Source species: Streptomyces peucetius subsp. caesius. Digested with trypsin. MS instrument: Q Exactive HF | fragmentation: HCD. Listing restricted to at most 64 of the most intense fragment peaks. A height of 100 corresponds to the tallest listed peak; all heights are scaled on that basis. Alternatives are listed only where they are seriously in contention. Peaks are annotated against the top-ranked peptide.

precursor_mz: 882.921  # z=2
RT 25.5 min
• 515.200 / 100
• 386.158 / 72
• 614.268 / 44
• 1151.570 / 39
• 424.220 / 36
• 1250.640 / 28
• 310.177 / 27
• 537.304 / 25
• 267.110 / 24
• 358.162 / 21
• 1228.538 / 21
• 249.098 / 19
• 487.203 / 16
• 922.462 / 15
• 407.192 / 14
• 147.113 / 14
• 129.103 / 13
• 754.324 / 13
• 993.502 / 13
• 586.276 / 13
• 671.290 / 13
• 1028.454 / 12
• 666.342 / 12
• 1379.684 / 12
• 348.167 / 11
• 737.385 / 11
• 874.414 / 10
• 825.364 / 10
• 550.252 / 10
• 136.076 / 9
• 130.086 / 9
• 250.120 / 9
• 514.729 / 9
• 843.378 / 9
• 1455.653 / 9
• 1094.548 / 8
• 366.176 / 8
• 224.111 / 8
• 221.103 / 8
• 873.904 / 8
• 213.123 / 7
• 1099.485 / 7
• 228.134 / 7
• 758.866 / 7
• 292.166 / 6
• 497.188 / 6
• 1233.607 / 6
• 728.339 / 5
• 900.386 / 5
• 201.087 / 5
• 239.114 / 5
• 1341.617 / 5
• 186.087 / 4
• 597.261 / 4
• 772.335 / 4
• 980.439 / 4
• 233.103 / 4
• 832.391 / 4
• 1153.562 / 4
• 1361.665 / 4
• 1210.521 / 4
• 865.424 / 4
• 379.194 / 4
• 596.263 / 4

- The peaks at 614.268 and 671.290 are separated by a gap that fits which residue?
  The distance between the peaks is 57.022, which fits the residue mass of glycine (G), 57.021.

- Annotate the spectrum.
  - 147.113: y1 +K
- 310.177: y2 +Y
- 424.220: y3 +N
- 537.304: y4 +I
- 666.342: y5 +E
- 737.385: y6 +A
- 922.462: y8 +GQ
- 993.502: y9 +A
- 1094.548: y10 +T
- 1151.570: y11 +G
- 1250.640: y12 +V
- 1379.684: y13 +E
- 758.866: y14^2 +H
- 249.098: b2 +[Gln->pyro-Glu]-QH
- 386.158: b3 +H
- 515.200: b4 +E
- 614.268: b5 +V
- 671.290: b6 +G
- 772.335: b7 +T
- 843.378: b8 +A
- 900.386: b9 +G
- 1028.454: b10 +Q
- 514.729: b10^2
- 1099.485: b11 +A
- 550.252: b11^2
- 1228.538: b12 +E
- 1341.617: b13 +I
- 1455.653: b14 +N
- 728.339: b14^2
- 129.103: y1-H2O
- 130.086: y1-NH3
- 292.166: y2-H2O
- 407.192: y3-NH3
- 1233.607: y12-NH3
- 1361.665: y13-H2O
- 497.188: b4-H2O
- 596.263: b5-H2O
- 754.324: b7-H2O
- 825.364: b8-H2O
- 1210.521: b12-H2O
- 221.103: a2
- 358.162: a3
- 487.203: a4
- 586.276: a5
- 873.904: prec-H2O^2
- 874.414: prec-NH3^2
- 186.087: int GQ
- 201.087: int AE
- 228.134: int IN
- 239.114: int HE-CO
- 267.110: int HE
- 348.167: int HEV-H2O
- 366.176: int HEV
- 136.076: Imm-Y

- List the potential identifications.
  [Gln->pyro-Glu]-QHHEVGTAGQAEINYK - 0.99

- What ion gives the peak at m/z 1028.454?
  m/z: 1028.454 | Ion: b10 | Description: the first 10 residues (QHHEVGTAGQ), charge 1+

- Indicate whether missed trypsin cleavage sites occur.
  No.

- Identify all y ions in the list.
  y1, y2, y3, y4, y5, y6, y8, y9, y10, y11, y12, y13 and y14.